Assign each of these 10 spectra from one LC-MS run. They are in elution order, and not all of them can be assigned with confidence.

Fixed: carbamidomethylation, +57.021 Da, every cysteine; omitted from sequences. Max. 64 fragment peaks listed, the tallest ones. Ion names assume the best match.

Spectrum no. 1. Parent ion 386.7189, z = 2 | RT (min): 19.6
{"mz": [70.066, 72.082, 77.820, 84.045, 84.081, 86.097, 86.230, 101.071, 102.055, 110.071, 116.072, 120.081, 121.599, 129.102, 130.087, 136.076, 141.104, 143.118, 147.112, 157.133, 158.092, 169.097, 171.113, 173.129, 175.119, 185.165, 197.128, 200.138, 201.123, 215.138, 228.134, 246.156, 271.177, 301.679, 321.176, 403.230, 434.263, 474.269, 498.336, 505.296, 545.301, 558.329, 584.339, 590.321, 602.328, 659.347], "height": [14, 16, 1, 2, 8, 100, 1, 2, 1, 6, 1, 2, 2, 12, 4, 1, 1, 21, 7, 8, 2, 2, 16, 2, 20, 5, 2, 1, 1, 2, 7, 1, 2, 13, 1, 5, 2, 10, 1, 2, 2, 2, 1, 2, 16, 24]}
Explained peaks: 86.097 [imm L/I], 143.118 [a_2], 158.092 [y_1-17], 171.113 [b_2], 175.119 [y_1], 200.138 [a_3], 228.134 [b_3], 403.230 [y_3], 474.269 [y_4], 545.301 [y_5], 602.328 [y_6], 659.347 [y_7]
Top hit: LGGAALDR, 0.99
PTMs: none; Calculated monoisotopic mass: 771.4239 Da; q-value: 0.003; Order not fixed by the main ion series: L6-D7

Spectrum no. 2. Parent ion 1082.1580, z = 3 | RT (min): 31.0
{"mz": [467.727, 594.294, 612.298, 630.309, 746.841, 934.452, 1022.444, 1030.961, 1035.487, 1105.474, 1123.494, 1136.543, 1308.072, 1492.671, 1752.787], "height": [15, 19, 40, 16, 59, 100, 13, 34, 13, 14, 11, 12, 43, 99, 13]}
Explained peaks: 467.727 [y_10^2+], 612.298 [b_7-18], 630.309 [b_7], 746.841 [y_16^2+], 934.452 [y_10], 1022.444 [y_22-17^2+], 1030.961 [y_22^2+], 1035.487 [y_11], 1136.543 [y_12], 1308.072 [y_28^2+], 1492.671 [y_16], 1752.787 [b_19]
Top hit: TATPSTAPGPDTSPGPDTTPGSDTTPGADTTTGSK, 0.60

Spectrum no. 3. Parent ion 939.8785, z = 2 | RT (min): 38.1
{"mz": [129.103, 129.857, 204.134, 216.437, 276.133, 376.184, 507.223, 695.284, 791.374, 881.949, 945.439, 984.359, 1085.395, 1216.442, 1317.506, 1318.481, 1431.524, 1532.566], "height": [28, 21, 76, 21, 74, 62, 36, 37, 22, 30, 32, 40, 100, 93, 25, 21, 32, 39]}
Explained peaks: 129.103 [y_1-18], 204.134 [y_2], 276.133 [b_3], 376.184 [y_4], 507.223 [y_5], 695.284 [y_7], 984.359 [y_9], 1085.395 [y_10], 1216.442 [y_11], 1317.506 [y_12], 1431.524 [y_13], 1532.566 [y_14]
Top hit: FAGATNTMTCEGMMGDGK, 0.99
PTMs: only the fixed ones; Calculated monoisotopic mass: 1877.7416 Da; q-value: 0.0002; Order not fixed by the main ion series: F1-G3, C10-E11, G12-M13, G15-D16, G17-K18

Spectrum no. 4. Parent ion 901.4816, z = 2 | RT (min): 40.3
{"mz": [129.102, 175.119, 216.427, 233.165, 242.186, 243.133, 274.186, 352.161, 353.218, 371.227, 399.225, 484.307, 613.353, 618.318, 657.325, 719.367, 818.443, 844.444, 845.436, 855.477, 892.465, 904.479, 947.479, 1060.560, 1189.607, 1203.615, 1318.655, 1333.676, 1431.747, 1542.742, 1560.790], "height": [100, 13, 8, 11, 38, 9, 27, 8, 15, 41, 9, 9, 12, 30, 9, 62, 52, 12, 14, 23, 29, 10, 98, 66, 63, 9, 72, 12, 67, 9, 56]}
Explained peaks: 175.119 [y_1], 242.186 [b_2], 243.133 [internal EL], 274.186 [y_2], 353.218 [b_3-18], 371.227 [b_3], 484.307 [b_4], 613.353 [b_5], 618.318 [y_6], 719.367 [y_7], 818.443 [y_8], 855.477 [b_7], 892.465 [parent-18^2+], 947.479 [y_9], 1060.560 [y_10], 1189.607 [y_11], 1318.655 [y_12], 1431.747 [y_13], 1542.742 [y_14-18], 1560.790 [y_14]
Top hit: LKELEEIEVTGGTEVR, 0.99
PTMs: none; Calculated monoisotopic mass: 1800.9469 Da; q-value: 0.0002; Order not fixed by the main ion series: L1-K2, G11-E14

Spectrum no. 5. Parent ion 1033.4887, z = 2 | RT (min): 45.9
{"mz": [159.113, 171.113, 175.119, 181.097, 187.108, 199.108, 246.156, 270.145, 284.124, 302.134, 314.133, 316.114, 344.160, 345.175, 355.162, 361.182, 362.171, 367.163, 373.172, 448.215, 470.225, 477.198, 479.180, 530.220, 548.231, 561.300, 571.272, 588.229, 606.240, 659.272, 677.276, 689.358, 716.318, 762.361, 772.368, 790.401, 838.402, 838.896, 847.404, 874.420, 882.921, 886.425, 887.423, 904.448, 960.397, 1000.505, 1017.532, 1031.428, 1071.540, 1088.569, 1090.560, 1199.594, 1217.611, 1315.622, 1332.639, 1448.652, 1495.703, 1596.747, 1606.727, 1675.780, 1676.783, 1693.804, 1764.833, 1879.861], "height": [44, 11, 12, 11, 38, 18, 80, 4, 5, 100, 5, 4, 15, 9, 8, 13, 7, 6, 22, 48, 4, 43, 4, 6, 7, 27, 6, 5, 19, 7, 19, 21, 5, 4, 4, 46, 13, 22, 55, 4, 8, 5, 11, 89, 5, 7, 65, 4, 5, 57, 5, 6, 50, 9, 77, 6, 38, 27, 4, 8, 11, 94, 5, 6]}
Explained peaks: 159.113 [a_2], 171.113 [internal PT-28], 175.119 [y_1], 181.097 [internal PT-18], 187.108 [b_2], 199.108 [internal PT], 246.156 [y_2], 270.145 [internal APT], 284.124 [b_3-18], 302.134 [b_3], 316.114 [internal DEA], 344.160 [y_3-17], 345.175 [a_4], 355.162 [b_4-18], 361.182 [y_3], 362.171 [internal PTY], 373.172 [b_4], 448.215 [y_4], 470.225 [b_5], 477.198 [internal PTYD], 479.180 [internal YDEA], 561.300 [y_5], 571.272 [b_6], 606.240 [internal PTYDE], 677.276 [internal PTYDEA], 689.358 [y_6], 716.318 [b_7-18], 790.401 [y_7], 838.402 [y_15-18^2+], 838.896 [y_15-17^2+], 847.404 [y_15^2+], 882.921 [y_16^2+], 887.423 [y_8-17], 904.448 [y_8], 960.397 [b_9-18], 1000.505 [y_9-17], 1017.532 [y_9], 1031.428 [b_10-18], 1071.540 [y_10-17], 1088.569 [y_10], 1199.594 [y_11-18], 1217.611 [y_11], 1315.622 [y_12-17], 1332.639 [y_12], 1495.703 [y_13], 1596.747 [y_14], 1675.780 [y_15-18], 1676.783 [y_15-17], 1693.804 [y_15], 1764.833 [y_16], 1879.861 [y_17]
Top hit: SVDAPTYDEALNTQISDAR, 0.99
PTMs: none; Calculated monoisotopic mass: 2064.9600 Da; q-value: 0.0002; Order not fixed by the main ion series: S1-V2

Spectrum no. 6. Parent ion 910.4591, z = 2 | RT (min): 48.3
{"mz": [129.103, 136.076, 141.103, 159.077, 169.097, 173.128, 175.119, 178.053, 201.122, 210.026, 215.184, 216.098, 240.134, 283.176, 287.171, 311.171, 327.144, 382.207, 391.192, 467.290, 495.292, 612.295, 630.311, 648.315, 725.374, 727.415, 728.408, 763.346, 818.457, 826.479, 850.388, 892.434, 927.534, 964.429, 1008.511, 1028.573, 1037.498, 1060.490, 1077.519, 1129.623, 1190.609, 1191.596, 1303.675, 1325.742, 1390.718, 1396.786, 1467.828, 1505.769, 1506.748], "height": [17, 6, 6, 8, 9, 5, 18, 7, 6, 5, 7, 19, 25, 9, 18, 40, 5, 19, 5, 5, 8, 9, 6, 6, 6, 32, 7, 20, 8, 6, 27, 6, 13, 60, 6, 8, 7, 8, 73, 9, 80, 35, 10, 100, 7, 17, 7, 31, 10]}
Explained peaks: 159.077 [b_2], 173.128 [internal SI-28], 175.119 [y_1], 201.122 [internal SI], 216.098 [b_3], 391.192 [y_3], 612.295 [b_7-18], 630.311 [b_7], 725.374 [b_8-18], 763.346 [y_7], 850.388 [y_8], 964.429 [y_9], 1060.490 [y_10-17], 1077.519 [y_10], 1190.609 [y_11], 1303.675 [y_12], 1390.718 [y_13], 1505.769 [y_14]
Top hit: SAGVDSIILNSSGEVSER, 0.99
PTMs: none; Calculated monoisotopic mass: 1818.8959 Da; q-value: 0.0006; Order not fixed by the main ion series: S1-A2, S12-V15, S16-E17

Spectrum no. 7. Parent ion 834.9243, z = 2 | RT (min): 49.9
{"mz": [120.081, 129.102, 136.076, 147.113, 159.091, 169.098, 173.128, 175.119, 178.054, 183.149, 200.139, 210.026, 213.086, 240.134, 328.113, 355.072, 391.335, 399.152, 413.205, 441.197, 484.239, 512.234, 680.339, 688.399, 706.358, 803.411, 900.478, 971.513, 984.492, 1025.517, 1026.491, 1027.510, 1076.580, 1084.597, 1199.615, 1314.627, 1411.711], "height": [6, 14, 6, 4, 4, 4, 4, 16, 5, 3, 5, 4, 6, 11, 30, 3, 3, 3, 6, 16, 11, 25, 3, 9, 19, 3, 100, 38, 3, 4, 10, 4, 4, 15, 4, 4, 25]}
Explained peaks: 169.098 [internal AP], 175.119 [y_1], 213.086 [internal PD], 240.134 [b_3-18], 328.113 [internal PDD], 441.197 [internal PDDL], 512.234 [internal PDDLA], 688.399 [y_6], 706.358 [y_13^2+], 900.478 [y_8], 971.513 [y_9], 1084.597 [y_10], 1199.615 [y_11], 1411.711 [y_13]
Top hit: ASVPDDLAPDELTVAR, 0.99
PTMs: none; Calculated monoisotopic mass: 1667.8366 Da; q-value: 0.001; Order not fixed by the main ion series: A1-V3, P4-D5, P9-D10, E11-A15

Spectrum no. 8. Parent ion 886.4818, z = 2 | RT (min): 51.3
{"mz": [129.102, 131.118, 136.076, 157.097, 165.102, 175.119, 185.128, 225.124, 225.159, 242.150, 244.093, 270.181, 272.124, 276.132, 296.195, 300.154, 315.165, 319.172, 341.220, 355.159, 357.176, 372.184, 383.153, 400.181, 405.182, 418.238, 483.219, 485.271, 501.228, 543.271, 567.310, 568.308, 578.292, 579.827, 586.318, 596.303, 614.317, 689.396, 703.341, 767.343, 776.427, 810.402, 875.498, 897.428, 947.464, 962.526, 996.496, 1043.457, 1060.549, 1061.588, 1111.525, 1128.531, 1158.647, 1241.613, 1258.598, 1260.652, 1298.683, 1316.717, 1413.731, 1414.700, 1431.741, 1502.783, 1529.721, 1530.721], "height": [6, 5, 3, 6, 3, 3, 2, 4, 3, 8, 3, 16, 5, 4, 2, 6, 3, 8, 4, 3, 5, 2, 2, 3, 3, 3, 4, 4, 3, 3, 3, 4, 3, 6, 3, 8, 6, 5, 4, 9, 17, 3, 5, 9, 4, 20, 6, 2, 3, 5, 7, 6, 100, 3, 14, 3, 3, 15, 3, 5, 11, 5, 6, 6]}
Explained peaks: 129.102 [a_2], 157.097 [b_2], 175.119 [y_1], 185.128 [internal LA], 244.093 [internal ADG], 270.181 [b_3], 300.154 [internal LAD], 319.172 [y_3], 341.220 [b_4], 357.176 [internal LADG], 418.238 [y_4], 579.827 [y_12^2+], 586.318 [a_7], 596.303 [b_7-18], 614.317 [b_7], 689.396 [y_7], 776.427 [y_8], 875.498 [y_9], 962.526 [y_10], 1061.588 [y_11], 1158.647 [y_12], 1316.717 [y_14], 1413.731 [y_15-18], 1431.741 [y_15], 1502.783 [y_16]
Top hit: GVLADGTPVSVSGTLVGSR, 0.99
PTMs: none; Calculated monoisotopic mass: 1770.9476 Da; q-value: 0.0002; Order not fixed by the main ion series: G1-V2, G6-T7, G13-L15, G17-S18

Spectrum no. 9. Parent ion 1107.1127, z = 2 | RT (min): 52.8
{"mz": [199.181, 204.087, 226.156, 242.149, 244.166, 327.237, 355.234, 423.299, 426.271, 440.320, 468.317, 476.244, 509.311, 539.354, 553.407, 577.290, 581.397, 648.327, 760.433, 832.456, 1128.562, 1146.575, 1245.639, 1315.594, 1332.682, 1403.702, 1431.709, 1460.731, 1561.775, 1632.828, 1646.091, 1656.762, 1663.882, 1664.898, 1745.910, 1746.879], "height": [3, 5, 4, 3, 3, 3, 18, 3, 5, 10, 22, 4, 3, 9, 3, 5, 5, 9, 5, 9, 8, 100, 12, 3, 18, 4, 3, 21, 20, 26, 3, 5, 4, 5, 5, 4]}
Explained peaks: 199.181 [a_2], 242.149 [internal IAG], 327.237 [a_4], 355.234 [b_4], 440.320 [a_5], 468.317 [b_5], 476.244 [y_6], 553.407 [a_6], 577.290 [y_7], 581.397 [b_6], 648.327 [y_8], 1128.562 [y_14-18], 1146.575 [y_14], 1245.639 [y_15], 1332.682 [y_16], 1403.702 [y_17], 1460.731 [y_18], 1561.775 [y_19], 1632.828 [y_20], 1745.910 [y_21]
Top hit: LIAGLIATGASVPTGGSVATGGGSAK, 0.90
PTMs: none; Calculated monoisotopic mass: 2212.2063 Da; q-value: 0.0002; Order not fixed by the main ion series: L1-G4, P13-V18, G21-K26

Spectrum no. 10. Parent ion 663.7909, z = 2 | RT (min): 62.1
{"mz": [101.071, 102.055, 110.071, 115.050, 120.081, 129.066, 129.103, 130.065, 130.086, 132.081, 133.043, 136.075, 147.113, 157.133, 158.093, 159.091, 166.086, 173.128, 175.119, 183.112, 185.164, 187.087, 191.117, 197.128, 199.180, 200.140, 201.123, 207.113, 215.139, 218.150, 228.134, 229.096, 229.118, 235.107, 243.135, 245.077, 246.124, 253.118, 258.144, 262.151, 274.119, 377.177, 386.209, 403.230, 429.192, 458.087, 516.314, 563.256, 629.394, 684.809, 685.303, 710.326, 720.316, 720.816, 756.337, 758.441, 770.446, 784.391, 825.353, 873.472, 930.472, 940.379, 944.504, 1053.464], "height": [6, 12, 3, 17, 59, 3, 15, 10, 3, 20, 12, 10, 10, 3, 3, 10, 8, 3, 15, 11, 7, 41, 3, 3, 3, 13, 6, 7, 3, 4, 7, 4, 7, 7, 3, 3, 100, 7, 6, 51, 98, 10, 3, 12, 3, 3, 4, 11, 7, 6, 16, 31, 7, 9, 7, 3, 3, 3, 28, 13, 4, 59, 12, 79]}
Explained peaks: 120.081 [imm F], 158.093 [y_1-17], 159.091 [imm W], 175.119 [y_1], 201.123 [internal LD-28], 229.118 [internal LD], 246.124 [a_2], 262.151 [y_2], 274.119 [b_2], 377.177 [y_3], 563.256 [y_4], 710.326 [y_5], 825.353 [y_6], 940.379 [y_7], 1053.464 [y_8]
Top hit: SWLDDFWDSR, 0.99
PTMs: none; Calculated monoisotopic mass: 1325.5677 Da; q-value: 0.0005; Order not fixed by the main ion series: S1-W2

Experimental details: Sample from Frankia alni. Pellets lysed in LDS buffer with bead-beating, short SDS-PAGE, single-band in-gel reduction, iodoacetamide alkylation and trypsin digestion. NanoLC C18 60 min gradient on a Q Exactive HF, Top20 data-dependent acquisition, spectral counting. Sample details: strain: ACN14a. enzyme=trypsin. Acquisition instrument: Q Exactive HF.